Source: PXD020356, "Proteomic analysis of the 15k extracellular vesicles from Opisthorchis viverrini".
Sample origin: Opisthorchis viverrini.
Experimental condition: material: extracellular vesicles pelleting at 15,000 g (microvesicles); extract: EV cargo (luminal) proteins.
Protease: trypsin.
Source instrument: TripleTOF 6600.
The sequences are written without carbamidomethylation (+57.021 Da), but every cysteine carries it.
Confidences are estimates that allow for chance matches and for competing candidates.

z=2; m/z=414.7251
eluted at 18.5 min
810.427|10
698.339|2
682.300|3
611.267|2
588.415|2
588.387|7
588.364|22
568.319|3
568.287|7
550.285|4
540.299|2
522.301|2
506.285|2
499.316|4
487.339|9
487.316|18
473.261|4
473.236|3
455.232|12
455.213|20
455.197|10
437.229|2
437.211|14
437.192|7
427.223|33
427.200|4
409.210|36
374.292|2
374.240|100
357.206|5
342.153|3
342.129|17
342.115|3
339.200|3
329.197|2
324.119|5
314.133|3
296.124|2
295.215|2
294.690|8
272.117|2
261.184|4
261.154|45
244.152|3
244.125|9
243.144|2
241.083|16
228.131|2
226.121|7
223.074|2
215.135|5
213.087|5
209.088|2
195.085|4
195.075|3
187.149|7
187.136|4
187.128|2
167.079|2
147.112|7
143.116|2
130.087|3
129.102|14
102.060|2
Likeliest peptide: [Gln->pyro-Glu]-QETIINK
Probability: 99%
Chemical formula: C36H61N9O13; Monoisotopic mass: 827.4389 Da; Mass error: -3.9 ppm; Share of listed intensity explained: 59%; From protein: EF hand (X801_02607, A0A1S8X4V2); Position in protein: 116-122; Observed mass: 827.436 Da; Order not fixed by the main ion series: Q1-E2
Assigned peaks: [(129.102, "y1-H2O"), (130.087, "y1-NH3"), (147.112, "y1"), (213.087, "a2"), (223.074, "b2-H2O"), (228.131, "int(IN)"), (241.083, "b2"), (243.144, "y2-H2O"), (244.125, "y2-NH3"), (261.154, "y2"), (294.690, "y5 2+"), (314.133, "a3"), (324.119, "b3-H2O"), (342.129, "b3"), (374.240, "y3"), (437.211, "b4-H2O"), (455.213, "b4"), (487.316, "y4"), (540.299, "a5"), (550.285, "b5-H2O"), (568.287, "b5"), (588.364, "y5")]